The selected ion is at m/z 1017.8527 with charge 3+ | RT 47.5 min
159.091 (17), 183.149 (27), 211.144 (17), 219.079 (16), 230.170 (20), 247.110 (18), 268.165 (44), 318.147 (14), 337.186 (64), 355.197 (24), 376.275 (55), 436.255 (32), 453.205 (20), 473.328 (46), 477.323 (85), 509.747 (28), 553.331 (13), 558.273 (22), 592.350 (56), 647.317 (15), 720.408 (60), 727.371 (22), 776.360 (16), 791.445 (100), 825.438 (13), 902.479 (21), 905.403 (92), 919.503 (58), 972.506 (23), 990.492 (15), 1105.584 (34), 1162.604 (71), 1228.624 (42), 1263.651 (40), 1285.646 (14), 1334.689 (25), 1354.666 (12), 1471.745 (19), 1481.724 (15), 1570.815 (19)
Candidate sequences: {"[TMT6plex]-SSGGEEELPIGSVVM[Oxidation]ATGWQAQDTK[TMT6plex]": "very strong, 99%"}
Mods: a TMT 6/10/11-plex tag on the N-terminus, oxidation on M15 and a TMT 6/10/11-plex tag on K25 | Formula: C125[13C]8H213N31[15N]2O46S | Calculated mass: 3050.5272 Da | Neutral mass: 3050.536 Da
Peak annotations:
376.275	y1+
477.323	y2+
592.350	y3+
720.408	y4+
791.445	y5+
919.503	y6+
1105.584	y7+
1162.604	y8+
1263.651	y9+
1334.689	y10+
1481.724	y11+
647.317	b5+
776.360	b6+
905.403	b7+
1228.624	b10+
1285.646	b11+
1471.745	b13+
1570.815	b14+
902.479	y6-NH3+
1354.666	b12-H2O+
183.149	int LP-CO
211.144	int LP
219.079	int M[Oxidation]A
247.110	int VM[Oxidation]
268.165	int PIG
318.147	int VM[Oxidation]A
355.197	int PIGS
553.331	int PIGSVV
159.091	imm W
230.170	cleaved tag

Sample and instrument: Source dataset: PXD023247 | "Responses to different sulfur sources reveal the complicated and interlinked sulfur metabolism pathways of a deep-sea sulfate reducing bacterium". The sample was sourced from Oceanidesulfovibrio marinus. Sample conditions: run type: fraction series; strain: CS1; material: cells. Proteolysis was carried out with trypsin. Acquired on Q Exactive Plus with HCD.